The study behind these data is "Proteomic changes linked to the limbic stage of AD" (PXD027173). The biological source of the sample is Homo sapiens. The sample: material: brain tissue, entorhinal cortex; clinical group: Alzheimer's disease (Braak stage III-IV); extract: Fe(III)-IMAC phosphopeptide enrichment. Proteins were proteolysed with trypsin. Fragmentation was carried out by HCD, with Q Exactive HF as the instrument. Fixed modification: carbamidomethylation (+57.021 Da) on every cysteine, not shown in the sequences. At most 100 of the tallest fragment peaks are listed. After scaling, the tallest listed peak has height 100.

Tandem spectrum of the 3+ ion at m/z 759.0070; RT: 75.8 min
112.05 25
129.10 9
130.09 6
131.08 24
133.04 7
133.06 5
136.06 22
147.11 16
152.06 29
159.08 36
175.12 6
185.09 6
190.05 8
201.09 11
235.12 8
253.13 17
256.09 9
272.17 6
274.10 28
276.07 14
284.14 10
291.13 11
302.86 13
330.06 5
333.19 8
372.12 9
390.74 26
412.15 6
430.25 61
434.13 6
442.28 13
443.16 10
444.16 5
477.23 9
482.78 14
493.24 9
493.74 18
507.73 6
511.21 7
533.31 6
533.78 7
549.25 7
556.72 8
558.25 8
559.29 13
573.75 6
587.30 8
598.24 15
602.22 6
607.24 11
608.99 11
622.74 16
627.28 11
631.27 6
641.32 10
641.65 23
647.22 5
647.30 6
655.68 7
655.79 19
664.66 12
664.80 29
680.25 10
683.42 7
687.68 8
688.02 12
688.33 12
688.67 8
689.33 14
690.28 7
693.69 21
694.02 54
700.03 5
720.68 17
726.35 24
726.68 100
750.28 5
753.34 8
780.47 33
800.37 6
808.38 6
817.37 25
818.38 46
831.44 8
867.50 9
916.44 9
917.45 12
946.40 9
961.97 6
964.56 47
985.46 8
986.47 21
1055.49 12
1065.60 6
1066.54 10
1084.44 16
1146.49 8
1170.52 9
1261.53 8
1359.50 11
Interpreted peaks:
159.08	a2
175.12	y1
256.09	b3-H3PO4
390.74	y8²⁺
442.28	y4
482.78	y10²⁺
533.31	y11²⁺
556.72	b11-H3PO4²⁺
607.24	b12-H3PO4²⁺
641.32	y19³⁺
641.65	y19³⁺+i
647.22	b6-NH3
683.42	y7
726.35	precursor-H3PO4³⁺
753.34	precursor-NH3³⁺
780.47	y8
867.50	y9
964.56	y10
1065.60	y11
ID: DAS[Phospho]PGRGS[Phospho]HGQTPSPGALPLGR
Reliability: 90%
Close rivals: n/a
Mods: phosphorylation on S3 and phosphorylation on S8
Calculated mass: 2273.9944 Da
Precursor mass error: +2.1 ppm
Cleavages seen: 8 of 21
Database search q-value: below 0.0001
Source protein: Synapsin-1 (SYN1, P17600)
Neutral mass: 2273.999 Da
Stretches of unproven order: D1-S3, P4-Q11, G16-L18, P19-G21